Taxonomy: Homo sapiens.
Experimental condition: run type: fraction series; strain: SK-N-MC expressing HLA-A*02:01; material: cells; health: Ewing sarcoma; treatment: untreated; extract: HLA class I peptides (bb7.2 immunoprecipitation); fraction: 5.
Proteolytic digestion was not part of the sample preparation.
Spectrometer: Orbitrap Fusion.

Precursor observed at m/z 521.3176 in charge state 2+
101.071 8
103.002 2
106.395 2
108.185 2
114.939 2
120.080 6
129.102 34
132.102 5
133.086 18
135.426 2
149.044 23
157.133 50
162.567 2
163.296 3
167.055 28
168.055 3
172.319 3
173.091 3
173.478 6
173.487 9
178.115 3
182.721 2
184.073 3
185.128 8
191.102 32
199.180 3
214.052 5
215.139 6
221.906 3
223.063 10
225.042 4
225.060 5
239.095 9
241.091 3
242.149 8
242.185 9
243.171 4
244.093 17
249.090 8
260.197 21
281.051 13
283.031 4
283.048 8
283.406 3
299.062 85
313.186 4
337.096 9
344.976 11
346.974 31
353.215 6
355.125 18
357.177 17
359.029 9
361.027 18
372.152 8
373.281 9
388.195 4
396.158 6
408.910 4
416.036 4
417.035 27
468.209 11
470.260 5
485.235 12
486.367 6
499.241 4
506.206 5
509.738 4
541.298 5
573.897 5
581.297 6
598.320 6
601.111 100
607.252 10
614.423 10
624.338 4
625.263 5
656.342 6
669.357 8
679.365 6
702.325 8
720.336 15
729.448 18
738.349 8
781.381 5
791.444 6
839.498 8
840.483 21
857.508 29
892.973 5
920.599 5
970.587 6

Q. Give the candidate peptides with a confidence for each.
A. {"ALQDQLLKL": "high, 99%"}

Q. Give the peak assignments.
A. 157.133 a2; 857.508 y7; 840.483 y7-17; 260.197 y2; 729.448 y6; 357.177 internal LQD; 485.235 internal LQDQ; 614.423 y5; 373.281 y3; 242.185 y2-18; 185.128 b2; 839.498 y7-18; 372.152 internal QDQ; 101.071 immonium Q; 669.357 b6; 970.587 y8; 486.367 y4; 132.102 y1; 470.260 internal DQLL; 243.171 y2-17; 313.186 b3

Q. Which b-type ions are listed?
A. b2, b3 and b6.